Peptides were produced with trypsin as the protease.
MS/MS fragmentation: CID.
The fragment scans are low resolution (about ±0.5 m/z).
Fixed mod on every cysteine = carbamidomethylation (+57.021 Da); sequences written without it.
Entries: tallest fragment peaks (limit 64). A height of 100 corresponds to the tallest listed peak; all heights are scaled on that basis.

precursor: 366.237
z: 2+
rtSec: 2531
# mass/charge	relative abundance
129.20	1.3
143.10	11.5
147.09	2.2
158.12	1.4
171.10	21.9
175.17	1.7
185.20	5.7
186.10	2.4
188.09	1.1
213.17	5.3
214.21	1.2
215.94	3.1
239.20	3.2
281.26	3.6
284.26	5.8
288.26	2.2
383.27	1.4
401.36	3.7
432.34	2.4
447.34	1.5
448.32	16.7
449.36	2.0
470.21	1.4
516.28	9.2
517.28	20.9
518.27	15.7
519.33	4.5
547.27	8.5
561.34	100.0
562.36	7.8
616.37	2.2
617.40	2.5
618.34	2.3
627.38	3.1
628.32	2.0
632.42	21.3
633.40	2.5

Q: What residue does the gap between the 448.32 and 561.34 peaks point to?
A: Observed difference: 113.02. Matching residue: leucine or isoleucine (L/I). Residue mass: 113.08.

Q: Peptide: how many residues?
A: 7 residues.

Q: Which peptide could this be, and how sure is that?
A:
* VALVTTK [fairly confident, 95%]

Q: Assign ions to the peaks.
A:
143.10	a(2)
147.09	y(1)
171.10	b(2)
281.26	y(5)^2
284.26	b(3)
383.27	b(4)
448.32	y(4)
449.36	y(4) isotope
561.34	y(5)
562.36	y(5) isotope
632.42	y(6)
633.40	y(6) isotope

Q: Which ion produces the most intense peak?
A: Assignment for m/z 561.34: y(5), i.e. the last 5 residues (LVTTK), charge 1+.

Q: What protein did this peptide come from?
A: Threonine--tRNA ligase (thrS, Q6MML0, Bdellovibrio bacteriovorus), residues 63 to 69.

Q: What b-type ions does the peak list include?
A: b2, b3 and b4.